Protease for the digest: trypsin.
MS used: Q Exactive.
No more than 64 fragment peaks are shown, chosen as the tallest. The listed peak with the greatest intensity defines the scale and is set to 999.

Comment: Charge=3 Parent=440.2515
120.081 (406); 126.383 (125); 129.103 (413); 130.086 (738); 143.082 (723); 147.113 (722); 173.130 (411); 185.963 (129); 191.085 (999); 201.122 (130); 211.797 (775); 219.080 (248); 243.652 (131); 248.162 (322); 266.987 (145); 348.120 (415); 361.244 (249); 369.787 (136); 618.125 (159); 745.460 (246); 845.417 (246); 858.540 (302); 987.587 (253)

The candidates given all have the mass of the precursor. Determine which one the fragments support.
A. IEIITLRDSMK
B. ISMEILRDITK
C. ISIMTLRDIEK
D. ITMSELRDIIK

Option B.

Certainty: good, 95%
Assigned peaks: 129.103: y1-H2O+, 130.086: y1-NH3+, 147.113: y1+, 173.130: a2+, 191.085: SM-CO internal, 201.122: b2+, 219.080: SM internal, 248.162: y2+, 348.120: SME internal, 361.244: y3+, 745.460: y6+, 858.540: y7+, 987.587: y8+